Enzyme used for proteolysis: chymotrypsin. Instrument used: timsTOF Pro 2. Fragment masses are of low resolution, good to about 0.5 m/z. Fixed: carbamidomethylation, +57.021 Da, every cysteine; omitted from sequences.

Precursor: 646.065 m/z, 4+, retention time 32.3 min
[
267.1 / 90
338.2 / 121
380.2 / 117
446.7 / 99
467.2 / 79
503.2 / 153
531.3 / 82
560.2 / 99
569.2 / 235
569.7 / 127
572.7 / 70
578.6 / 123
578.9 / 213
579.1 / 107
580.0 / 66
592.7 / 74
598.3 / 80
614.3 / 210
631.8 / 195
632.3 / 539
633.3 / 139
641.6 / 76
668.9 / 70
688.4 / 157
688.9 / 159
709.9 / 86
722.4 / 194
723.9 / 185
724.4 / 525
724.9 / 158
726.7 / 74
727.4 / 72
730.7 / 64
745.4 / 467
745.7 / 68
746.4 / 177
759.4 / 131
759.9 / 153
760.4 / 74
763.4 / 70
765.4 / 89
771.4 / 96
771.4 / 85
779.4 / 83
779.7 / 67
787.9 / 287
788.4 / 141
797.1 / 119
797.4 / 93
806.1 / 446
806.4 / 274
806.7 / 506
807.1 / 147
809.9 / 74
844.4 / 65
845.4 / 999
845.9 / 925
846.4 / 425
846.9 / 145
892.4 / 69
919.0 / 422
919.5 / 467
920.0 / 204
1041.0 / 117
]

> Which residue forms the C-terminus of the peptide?
F (phenylalanine).

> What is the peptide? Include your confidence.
{"FVTREVMQRDIAAGDFIEHAEF": 0.99}

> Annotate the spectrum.
446.7 y7²⁺, 503.2 y4, 614.3 y5-H2O, 631.8 b10²⁺, 632.3 y5, 641.6 parent-H2O⁴⁺, 688.4 b11²⁺, 723.9 b12²⁺, 727.4 y6-H2O, 745.4 y6, 759.4 b13²⁺, 787.9 b14²⁺, 845.4 b15²⁺, 892.4 y7, 919.5 b16²⁺

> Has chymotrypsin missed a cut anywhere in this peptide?
2 skipped, after F1 and F16.

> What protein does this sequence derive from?
Guanylate kinase (GUK1, Q16774), residues 55 to 76.